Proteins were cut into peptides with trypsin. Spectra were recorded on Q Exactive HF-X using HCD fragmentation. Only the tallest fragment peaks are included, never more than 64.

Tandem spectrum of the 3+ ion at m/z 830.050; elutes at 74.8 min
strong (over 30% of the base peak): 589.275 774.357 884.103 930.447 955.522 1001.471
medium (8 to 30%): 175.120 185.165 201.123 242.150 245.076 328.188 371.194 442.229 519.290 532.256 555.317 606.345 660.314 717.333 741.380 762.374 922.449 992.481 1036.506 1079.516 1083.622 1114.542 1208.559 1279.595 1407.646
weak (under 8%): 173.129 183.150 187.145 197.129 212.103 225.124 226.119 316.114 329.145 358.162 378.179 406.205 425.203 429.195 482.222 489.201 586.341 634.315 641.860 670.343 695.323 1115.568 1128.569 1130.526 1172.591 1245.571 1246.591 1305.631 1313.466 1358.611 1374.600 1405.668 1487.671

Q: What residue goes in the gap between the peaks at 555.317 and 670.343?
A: The separation is 115.026, consistent with aspartate (D) at residue mass 115.027.

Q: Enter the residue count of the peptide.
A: 26 residues in total.

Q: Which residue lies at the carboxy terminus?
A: K (lysine).

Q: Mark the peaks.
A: 378.179 -> y(4), 532.256 -> y(6) +PG, 589.275 -> y(7) +G, 660.314 -> y(8) +A, 717.333 -> y(9) +G, 774.357 -> y(10) +G, 930.447 -> y(12) +GV, 1130.526 -> y(14) +EA, 1245.571 -> y(15) +D, 1374.600 -> y(16) +E, 242.150 -> b(2) +LQ, 371.194 -> b(3) +E, 442.229 -> b(4) +A, 555.317 -> b(5) +L, 670.343 -> b(6) +D, 741.380 -> b(7) +A, 1001.471 -> b(9) +EM, 1114.542 -> b(10) +L, 1358.611 -> b(12) +ED, 1487.671 -> b(13) +E, 225.124 -> b(2)-NH3, 425.203 -> b(4)-NH3, 212.103 -> int. GPG, 226.119 -> int. AGP, 245.076 -> int. ED, 316.114 -> int. DAE, 329.145 -> int. QEA, 358.162 -> int. LED, 429.195 -> int. EALD, 489.201 -> int. MLED

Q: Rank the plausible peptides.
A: LQEALDAEMLEDEAGVGGAGPGGACK (near certain, 99%)
Likely interfering peptide: TVNREELLKQAESVMQDLGSSR/3 at m/z 830.76, with 175.120 -> y(1), 201.123 -> b(2), 406.205 -> y(4), 519.290 -> y(5), 634.315 -> y(6), 762.374 -> y(7), 955.522 -> b(8), 992.481 -> y(9), 1079.516 -> y(10), 1083.622 -> b(9), 1208.559 -> y(11), 1279.595 -> y(12), 1407.646 -> y(13)